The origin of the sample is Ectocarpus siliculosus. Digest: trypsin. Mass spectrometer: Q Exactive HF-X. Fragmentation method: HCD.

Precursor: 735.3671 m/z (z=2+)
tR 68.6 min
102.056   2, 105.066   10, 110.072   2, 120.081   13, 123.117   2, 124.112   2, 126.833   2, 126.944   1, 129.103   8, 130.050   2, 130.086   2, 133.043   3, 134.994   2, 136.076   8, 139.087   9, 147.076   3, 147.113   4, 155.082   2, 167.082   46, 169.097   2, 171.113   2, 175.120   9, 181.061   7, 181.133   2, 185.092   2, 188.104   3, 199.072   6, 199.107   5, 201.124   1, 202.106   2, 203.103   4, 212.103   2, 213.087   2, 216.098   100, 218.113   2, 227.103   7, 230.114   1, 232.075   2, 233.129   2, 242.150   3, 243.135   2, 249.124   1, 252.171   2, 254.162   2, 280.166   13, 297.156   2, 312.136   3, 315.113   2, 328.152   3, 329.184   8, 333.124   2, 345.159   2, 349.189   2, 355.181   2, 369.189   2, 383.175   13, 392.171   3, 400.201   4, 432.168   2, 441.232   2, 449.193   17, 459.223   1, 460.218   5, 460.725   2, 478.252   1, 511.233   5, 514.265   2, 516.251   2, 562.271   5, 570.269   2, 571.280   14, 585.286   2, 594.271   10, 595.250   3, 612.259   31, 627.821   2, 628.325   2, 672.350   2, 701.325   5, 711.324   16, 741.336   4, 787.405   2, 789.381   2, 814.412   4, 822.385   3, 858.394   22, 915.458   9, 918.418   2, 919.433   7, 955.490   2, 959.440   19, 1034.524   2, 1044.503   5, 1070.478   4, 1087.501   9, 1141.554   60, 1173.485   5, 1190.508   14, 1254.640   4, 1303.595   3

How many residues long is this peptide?
Peptide length = 12 residues.

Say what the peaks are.
175.120: y(1) +R, 701.325: y(5), 814.412: y(6) +L, 915.458: y(7) +T, 1044.503: y(8) +E, 1141.554: y(9) +P, 571.280: y(9)++, 1254.640: y(10) +I, 627.821: y(10)++, 216.098: b(2) +SQ, 329.184: b(3) +I, 562.271: y(9)-H2O++, 199.072: b(2)-NH3, 188.104: a(2), 328.152: internal PET, 441.232: internal IPET, 102.056: imm E, 120.081: imm F, 136.076: imm Y, 628.325: y(10)++ isotope

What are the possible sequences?
SQIPETLESFYR - firm

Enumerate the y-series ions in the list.
y1, y5, y6, y7, y8, y9 and y10.